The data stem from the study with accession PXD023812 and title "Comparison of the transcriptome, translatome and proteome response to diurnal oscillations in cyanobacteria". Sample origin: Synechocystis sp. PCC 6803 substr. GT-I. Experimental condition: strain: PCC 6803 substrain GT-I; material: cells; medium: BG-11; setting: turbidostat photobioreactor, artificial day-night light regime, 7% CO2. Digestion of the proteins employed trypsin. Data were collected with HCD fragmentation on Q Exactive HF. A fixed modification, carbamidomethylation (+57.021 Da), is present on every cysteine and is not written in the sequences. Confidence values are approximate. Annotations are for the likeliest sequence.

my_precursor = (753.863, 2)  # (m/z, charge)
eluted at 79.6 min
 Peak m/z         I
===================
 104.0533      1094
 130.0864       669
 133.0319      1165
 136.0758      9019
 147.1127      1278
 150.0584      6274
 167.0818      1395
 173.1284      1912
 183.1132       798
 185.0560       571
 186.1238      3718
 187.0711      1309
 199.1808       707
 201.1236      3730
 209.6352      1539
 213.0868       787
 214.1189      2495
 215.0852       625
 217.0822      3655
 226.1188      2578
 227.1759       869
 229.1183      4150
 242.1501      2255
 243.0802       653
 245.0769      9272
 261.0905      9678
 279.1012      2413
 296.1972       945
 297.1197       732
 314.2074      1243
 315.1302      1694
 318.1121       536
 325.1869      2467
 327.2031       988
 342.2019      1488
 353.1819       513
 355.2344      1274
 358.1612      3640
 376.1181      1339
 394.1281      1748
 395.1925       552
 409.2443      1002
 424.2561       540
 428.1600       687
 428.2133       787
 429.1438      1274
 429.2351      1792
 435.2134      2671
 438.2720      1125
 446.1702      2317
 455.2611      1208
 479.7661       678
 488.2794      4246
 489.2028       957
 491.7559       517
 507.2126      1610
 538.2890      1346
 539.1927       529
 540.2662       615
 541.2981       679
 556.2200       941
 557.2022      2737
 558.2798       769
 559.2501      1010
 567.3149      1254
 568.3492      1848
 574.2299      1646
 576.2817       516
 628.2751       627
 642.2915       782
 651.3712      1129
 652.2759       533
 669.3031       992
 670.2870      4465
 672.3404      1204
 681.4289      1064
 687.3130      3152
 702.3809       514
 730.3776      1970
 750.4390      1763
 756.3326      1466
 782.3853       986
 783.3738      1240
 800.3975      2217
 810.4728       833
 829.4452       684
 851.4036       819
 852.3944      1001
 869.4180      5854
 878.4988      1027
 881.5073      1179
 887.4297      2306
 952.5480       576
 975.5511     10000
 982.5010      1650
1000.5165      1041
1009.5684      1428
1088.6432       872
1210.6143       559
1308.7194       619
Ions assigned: 261.09 y2-H2O+ | 150.06 y1+ | 869.42 b8-H2O+ | 670.29 b6-NH3+ | 358.16 int(LDE) | 687.31 b6+ | 557.20 b5-NH3+ | 279.10 y2+ | 446.17 b4+ | 887.43 b8+ | 800.40 b7+ | 429.24 int(SILD) | 394.13 y3+ | 315.13 int(GEQ) | 982.50 b9-H2O+ | 574.23 b5+ | 507.21 y4+ | 342.20 int(ILD) | 376.12 y3-H2O+ | 355.23 int(QLL) | 429.14 b4-NH3+ | 314.21 int(LLS) | 783.37 b7-NH3+ | 104.05 immonium M | 1000.52 b9+ | 669.30 b6-H2O+ | 782.39 b7-H2O+ | 489.20 y4-H2O+ | 296.20 int(LLS-H2O) | 556.22 b5-H2O+ | 428.21 int(GEQL) | 297.12 int(GEQ-H2O) | 428.16 b4-H2O+ | 243.08 b2-NH3+ | 1210.61 b11-H2O+ | 318.11 int(MGE)
Likeliest peptide: QMGEQLLSILDEM, 0.99
Elemental formula: C63H107N15O23S2
Calculated mass: 1505.7106 Da
Cleavages seen: 9 of 12
Protein: 3-isopropylmalate dehydrogenase (leuB, P73960)
Observed mass: 1505.711 Da
Looks chimeric with: NVLQLIEAAGYLPQVIEYVK, 3+, precursor 754.09. Ions: 147.11 y1+ | 214.12 b2+ | 327.20 b3+ | 409.24 y3+ | 455.26 b4+ | 538.29 y4+ | 568.35 b5+ | 651.37 y5+ | 681.43 b6+ | 750.44 y6+ | 810.47 b7+ | 878.50 y7+ | 881.51 b8+ | 952.55 b9+ | 975.55 y8+ | 1009.57 b10+ | 1308.72 y11+